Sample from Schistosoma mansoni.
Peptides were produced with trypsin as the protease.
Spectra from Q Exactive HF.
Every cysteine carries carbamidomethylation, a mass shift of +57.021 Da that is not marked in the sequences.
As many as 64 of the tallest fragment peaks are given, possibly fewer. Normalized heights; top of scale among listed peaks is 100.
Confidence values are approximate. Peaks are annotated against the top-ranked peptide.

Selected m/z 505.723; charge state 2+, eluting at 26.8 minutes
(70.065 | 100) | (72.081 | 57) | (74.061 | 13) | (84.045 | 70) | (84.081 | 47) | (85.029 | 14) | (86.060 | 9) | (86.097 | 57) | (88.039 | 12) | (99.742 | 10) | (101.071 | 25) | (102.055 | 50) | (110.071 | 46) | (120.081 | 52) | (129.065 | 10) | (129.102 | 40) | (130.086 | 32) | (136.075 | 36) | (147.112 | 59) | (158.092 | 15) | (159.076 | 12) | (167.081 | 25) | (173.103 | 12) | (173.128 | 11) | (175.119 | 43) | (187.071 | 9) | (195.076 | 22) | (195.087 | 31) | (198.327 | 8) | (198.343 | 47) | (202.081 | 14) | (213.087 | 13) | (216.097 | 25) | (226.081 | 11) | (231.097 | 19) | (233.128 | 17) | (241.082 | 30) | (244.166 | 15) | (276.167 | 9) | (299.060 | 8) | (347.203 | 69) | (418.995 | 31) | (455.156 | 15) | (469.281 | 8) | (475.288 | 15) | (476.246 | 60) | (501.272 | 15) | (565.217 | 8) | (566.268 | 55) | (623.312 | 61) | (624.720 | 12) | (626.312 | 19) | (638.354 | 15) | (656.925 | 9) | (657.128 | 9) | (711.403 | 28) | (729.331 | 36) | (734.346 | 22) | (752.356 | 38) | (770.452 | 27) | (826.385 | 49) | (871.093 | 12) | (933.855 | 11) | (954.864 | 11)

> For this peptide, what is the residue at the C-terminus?
That is arginine (R).

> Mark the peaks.
imm T: 74.061
imm E-H2O: 84.045
a1: 102.055
imm F: 120.081
y1-NH3: 158.092
y1: 175.119
a2: 231.097
b2-H2O: 241.082
y2: 276.167
y3: 347.203
y4: 476.246
y5: 623.312
y6-H2O: 734.346
y6: 752.356

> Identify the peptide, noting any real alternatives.
EEEFEATR, probability 99%

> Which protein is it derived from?
Paramyosin (A0A3Q0KIP4), residues 1566 to 1573 (other genes whose proteins hold it: 2).

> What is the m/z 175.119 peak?
At m/z 175.119: y1, corresponding to the last residue (R), charge 1+.

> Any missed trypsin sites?
Missed sites: 0.

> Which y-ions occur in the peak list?
y1, y2, y3, y4, y5 and y6.